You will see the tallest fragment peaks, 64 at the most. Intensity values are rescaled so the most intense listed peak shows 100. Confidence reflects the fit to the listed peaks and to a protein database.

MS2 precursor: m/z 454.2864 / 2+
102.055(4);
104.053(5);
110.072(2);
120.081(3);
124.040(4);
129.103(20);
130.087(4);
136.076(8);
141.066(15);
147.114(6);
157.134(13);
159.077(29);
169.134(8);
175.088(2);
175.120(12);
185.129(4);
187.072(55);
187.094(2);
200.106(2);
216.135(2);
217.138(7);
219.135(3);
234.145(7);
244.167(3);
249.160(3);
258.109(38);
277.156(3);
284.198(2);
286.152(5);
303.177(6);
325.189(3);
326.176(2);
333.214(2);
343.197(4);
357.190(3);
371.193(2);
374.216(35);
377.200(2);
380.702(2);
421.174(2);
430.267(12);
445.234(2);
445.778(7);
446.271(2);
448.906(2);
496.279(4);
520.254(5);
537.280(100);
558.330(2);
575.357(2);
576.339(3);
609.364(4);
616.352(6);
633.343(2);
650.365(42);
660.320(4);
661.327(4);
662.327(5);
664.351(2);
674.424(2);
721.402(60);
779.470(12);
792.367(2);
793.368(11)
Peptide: KGIIYVSK (prob. 90%)
Calculated mass: 906.5539 Da; Matched intensity: 12%; Cleavages seen: 6 of 7; From protein: Conserved hypothetical archaeal protein (MMP1052, Q6LYD9); Residues the ladder does not order: G2-I3
Annotation: [(147.114, "y1"), (234.145, "y2"), (333.214, "y3"), (496.279, "y4"), (609.364, "y5"), (779.470, "y7"), (575.357, "b5"), (674.424, "b6"), (129.103, "y1-H2O"), (130.087, "y1-NH3"), (216.135, "y2-H2O"), (558.330, "b5-NH3"), (136.076, "immonium Y")]
Likely also present: GEALYAQR, charge 2, m/z 454.24; its peaks: y1 175.120, b2 187.072, b3 258.109, y2 303.177, b4 371.193, y3 374.216, y4 537.280, y5 650.365, y6 721.402

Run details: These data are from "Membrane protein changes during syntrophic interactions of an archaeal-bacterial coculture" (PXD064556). The study covers Nitratidesulfovibrio vulgaris str. Hildenborough and Methanococcus maripaludis S2. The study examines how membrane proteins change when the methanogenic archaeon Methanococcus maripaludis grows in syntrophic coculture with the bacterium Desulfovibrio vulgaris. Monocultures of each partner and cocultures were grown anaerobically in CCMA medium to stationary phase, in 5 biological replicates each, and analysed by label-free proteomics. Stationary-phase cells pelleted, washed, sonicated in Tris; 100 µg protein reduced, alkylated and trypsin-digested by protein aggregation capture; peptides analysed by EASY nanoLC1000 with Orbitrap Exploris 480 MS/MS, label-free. The sample: material: whole cells; medium: CCMA medium, anaerobic, 37 °C; time: stationary phase. Digestion protease: trypsin. Fragmentation: HCD; instrument: Orbitrap Exploris 480.